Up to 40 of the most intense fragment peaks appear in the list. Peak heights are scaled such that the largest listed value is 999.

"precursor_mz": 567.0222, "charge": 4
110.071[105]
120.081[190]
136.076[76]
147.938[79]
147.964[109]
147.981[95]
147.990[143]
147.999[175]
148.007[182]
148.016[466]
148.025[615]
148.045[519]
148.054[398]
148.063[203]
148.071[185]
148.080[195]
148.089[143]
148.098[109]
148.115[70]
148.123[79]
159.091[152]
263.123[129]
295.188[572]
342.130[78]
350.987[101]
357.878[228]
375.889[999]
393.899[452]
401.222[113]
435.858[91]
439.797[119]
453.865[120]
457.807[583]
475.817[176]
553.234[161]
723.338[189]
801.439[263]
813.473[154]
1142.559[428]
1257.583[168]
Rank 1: HMFHVAWVDPEDPYK(+8.01)GYR(+10.01) (confidence 0.70); other (confidence 0.30)
Observed mass: 2264.060 Da
Fragment ions: {"110.071": "imm(H)", "120.081": "imm(F)", "136.076": "imm(Y)", "159.091": "imm(W)", "401.222": "y6^2", "553.234": "b4", "723.338": "b6", "801.439": "y6", "1142.559": "y9", "1257.583": "y10"}

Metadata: Organism(s): Homo sapiens. Experimental condition: strain: Jurkat T cells with heavy-labelled Raji B cells; material: PD-1-OST affinity-purified complexes from cell lysate; extract: Strep-Tactin affinity purification. The sample was digested using trypsin. The experiment used Orbitrap Fusion Lumos as its mass spectrometer. Note that fragments of known charge are reported as if singly charged.